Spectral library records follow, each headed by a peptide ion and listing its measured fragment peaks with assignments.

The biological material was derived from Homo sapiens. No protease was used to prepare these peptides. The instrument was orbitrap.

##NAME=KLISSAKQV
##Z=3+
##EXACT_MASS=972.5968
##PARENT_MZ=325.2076
72.082 / 31 <imm. V>
84.045 / 9 <imm. Q-NH3>
84.081 / 85 <imm. K-NH3>
86.097 / 31 <imm. L/I>
101.108 / 5 <a(1)+>
104.053 / 5
110.072 / 4
111.056 / 3
112.087 / 15
114.103 / 3
118.086 / 5 <y(1)+>
120.081 / 24
122.082 / 17
129.103 / 100
132.066 / 5
139.124 / 32
154.087 / 4
164.142 / 5
166.086 / 5
167.118 / 5
169.098 / 3
195.114 / 7
197.165 / 10
200.140 / 9
201.135 / 8
208.883 / 4
212.140 / 7
213.805 / 7
222.125 / 3
225.161 / 4 <b(2)-NH3+>
229.120 / 4 <y(2)-NH3+>
242.187 / 6 <b(2)+>
246.146 / 4 <y(2)+>
259.112 / 4
281.208 / 5
283.177 / 4
284.667 / 3
288.924 / 4
288.962 / 60
293.188 / 12
294.182 / 7
295.202 / 5
297.204 / 9
304.920 / 5
306.974 / 4
307.133 / 7
307.190 / 22
337.260 / 5 <b(3)-H2O+>
338.245 / 3 <b(3)-NH3+>
342.999 / 30
348.200 / 5
355.272 / 11 <b(3)+>
357.206 / 4
374.240 / 4 <y(3)+>
391.234 / 9
424.293 / 10 <b(4)-H2O+>
428.253 / 4 <y(4)-NH3+>
442.305 / 3 <b(4)+>
451.303 / 21
455.261 / 8
509.333 / 8
579.318 / 7
677.398 / 5
750.433 / 12
Estimated confidence: confident, 99%

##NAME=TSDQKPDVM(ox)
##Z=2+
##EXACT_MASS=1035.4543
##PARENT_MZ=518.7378
72.080 / 16 <imm. V>
74.025 / 4
74.061 / 22 <a(1)+>
84.045 / 9 <imm. Q-NH3>
84.082 / 42 <imm. K-NH3>
98.061 / 5
101.071 / 5 <imm. Q>
110.072 / 3
116.071 / 10
129.103 / 100
141.102 / 3
143.082 / 12
145.061 / 3
147.113 / 3
149.027 / 4
149.046 / 9
154.087 / 3
157.061 / 3
161.093 / 42 <a(2)+>
166.054 / 47 <y(1)+>
171.077 / 4 <b(2)-H2O+>
189.087 / 25 <b(2)+>
200.140 / 5
201.124 / 3 <y(2)-CH4SO+>
203.067 / 4 <int(SD)>
212.828 / 6
213.088 / 5 <int(PD)>
226.156 / 21 <int(KP)>
239.150 / 3
240.135 / 5
244.094 / 6 <int(DQ)>
265.123 / 10 <y(2)+>
281.052 / 7
286.104 / 8 <b(3)-H2O+>
299.063 / 14
304.116 / 3 <b(3)+>
312.156 / 11 <int(PDV)>
321.143 / 4
331.126 / 3 <int(SDQ)>
344.978 / 4
413.203 / 5 <y(4)-CH4SO+>
415.038 / 3
436.211 / 4 <b(8)++>
440.250 / 4 <int(KPDV)>
459.194 / 4 <y(4)-H2O+>
477.202 / 41 <y(4)+>
486.739 / 4 <parent-CH4SO++>
487.714 / 3
541.302 / 4 <y(5)-CH4SO+>
551.286 / 3
584.271 / 3
587.286 / 3 <y(5)-H2O+>
605.298 / 17 <y(5)+>
652.332 / 3
683.331 / 7
715.344 / 4 <y(6)-H2O+>
716.334 / 9 <y(6)-NH3+>
733.355 / 9 <y(6)+>
770.367 / 3
772.346 / 3 <b(7)+>
784.382 / 5 <y(7)-CH4SO+>
848.382 / 10 <y(7)+>
871.412 / 4 <b(8)+>
1035.488 / 14
Estimated confidence: confident, 99%